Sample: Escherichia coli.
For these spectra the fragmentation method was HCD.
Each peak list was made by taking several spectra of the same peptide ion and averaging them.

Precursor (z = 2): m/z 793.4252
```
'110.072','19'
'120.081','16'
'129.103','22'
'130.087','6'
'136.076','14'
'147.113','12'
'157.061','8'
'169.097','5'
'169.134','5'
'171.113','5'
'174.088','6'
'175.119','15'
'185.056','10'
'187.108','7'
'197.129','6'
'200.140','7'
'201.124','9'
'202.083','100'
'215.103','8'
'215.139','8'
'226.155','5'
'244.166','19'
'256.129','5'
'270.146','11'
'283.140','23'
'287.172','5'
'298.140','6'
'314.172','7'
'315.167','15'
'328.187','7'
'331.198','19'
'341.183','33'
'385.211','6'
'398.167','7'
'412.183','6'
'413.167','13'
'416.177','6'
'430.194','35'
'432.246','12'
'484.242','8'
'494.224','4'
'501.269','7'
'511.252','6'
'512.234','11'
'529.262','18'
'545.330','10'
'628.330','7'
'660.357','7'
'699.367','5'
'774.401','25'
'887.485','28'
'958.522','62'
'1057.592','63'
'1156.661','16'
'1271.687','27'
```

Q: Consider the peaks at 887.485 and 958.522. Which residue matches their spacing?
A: A gap of 71.037 fits alanine (A), residue mass 71.037.

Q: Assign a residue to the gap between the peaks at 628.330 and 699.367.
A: For a gap of 71.037, the match is alanine (A), with residue mass 71.037.

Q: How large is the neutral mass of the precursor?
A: It comes to 1584.836 Da, via (m/z − 1.00728) × 2.

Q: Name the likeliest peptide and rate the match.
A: SNIDVVAINDLTSPK [very strong, 99%]

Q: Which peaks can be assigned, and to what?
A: 129.103 (y1-H2O+); 130.087 (y1-NH3+); 147.113 (y1+); 171.113 (VA internal); 174.088 (a2+); 185.056 (b2-NH3+); 187.108 (DV-CO internal); 197.129 (LT-H2O internal); 202.083 (b2+); 215.103 (DV internal); 215.139 (LT internal); 226.155 (y2-H2O+); 244.166 (y2+); 287.172 (a3+); 298.140 (b3-NH3+); 314.172 (y3-NH3+); 315.167 (b3+); 328.187 (IDV internal); 331.198 (y3+); 385.211 (DVVA internal); 412.183 (b4-H2O+); 413.167 (b4-NH3+); 430.194 (b4+); 432.246 (y4+); 501.269 (a5+); 511.252 (b5-H2O+); 512.234 (b5-NH3+); 529.262 (b5+); 545.330 (y5+); 628.330 (b6+); 660.357 (y6+); 699.367 (b7+); 774.401 (y7+); 887.485 (y8+); 958.522 (y9+); 1057.592 (y10+); 1156.661 (y11+); 1271.687 (y12+)

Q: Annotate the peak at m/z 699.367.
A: m/z 699.367 = b7+; the first 7 residues (SNIDVVA), charge 1+.

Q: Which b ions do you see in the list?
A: b2, b3, b4, b5, b6 and b7.

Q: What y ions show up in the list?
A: y1, y2, y3, y4, y5, y6, y7, y8, y9, y10, y11 and y12.